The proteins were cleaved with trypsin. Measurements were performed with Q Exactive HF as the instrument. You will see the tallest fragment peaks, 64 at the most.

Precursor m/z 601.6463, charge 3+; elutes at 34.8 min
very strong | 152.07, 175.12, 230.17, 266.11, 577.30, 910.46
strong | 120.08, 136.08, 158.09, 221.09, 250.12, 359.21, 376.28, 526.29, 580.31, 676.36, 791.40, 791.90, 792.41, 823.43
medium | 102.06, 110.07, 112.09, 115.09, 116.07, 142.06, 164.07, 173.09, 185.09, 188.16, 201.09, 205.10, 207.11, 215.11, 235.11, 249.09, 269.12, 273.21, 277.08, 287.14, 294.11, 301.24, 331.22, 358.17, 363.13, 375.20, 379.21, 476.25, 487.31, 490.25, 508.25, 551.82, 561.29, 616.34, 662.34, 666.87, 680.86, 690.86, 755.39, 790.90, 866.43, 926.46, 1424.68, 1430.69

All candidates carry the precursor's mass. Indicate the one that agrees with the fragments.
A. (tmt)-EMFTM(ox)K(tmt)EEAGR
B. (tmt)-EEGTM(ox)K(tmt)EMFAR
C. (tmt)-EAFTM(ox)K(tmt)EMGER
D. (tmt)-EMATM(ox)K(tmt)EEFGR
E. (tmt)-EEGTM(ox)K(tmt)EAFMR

The peptide is (tmt)-EMATM(ox)K(tmt)EEFGR (D). Matched b and y ions per candidate: 3 for A, 2 for B, 2 for C, 7 for D and 2 for E.

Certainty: secure, 99%
Assigned peaks: 175.12 = y1 | 379.21 = y3 | 508.25 = y4 | 359.21 = b1 | 490.25 = b2 | 561.29 = b3 | 662.34 = b4 | 158.09 = y1-NH3 | 215.11 = y2-NH3 | 331.22 = a1 | 580.31 = precursor-CH4SO+++ | 102.06 = imm. E | 112.09 = imm. R-NH3 | 120.08 = imm. F | 230.17 = tag ion